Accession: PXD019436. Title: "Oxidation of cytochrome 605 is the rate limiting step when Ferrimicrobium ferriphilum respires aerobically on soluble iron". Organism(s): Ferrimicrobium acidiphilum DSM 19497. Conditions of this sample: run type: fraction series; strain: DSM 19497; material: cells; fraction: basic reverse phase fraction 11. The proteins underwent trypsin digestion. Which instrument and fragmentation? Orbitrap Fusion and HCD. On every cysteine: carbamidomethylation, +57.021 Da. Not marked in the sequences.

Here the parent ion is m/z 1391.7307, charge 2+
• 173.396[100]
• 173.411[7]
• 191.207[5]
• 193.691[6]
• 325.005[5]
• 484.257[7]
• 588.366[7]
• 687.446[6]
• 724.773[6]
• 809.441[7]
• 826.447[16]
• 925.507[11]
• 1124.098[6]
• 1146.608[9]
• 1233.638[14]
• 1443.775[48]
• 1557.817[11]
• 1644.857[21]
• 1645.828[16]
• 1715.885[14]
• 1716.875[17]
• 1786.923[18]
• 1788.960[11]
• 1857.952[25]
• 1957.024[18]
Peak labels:
588.366,y6
687.446,y7
1146.608,y11
1233.638,y12
1443.775,y14
1557.817,y15
1644.857,y16
1715.885,y17
1786.923,y18
1857.952,y19
1957.024,y20
826.447,b9
925.507,b10
1716.875,y17 iso1
Candidate: TLQAGGAQVVAAASNPLSTQDDVAASLVK 90%
Modified residues: none
Elemental formula: C118H200N34O43
Theoretical neutral mass: 2781.4509 Da
Intensity explained: 57%
Bond coverage: 11 of 28
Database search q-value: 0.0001
Protein: Adenosylhomocysteinase (ahcY, A0A0D8FXT6)
Neutral mass: 2781.447 Da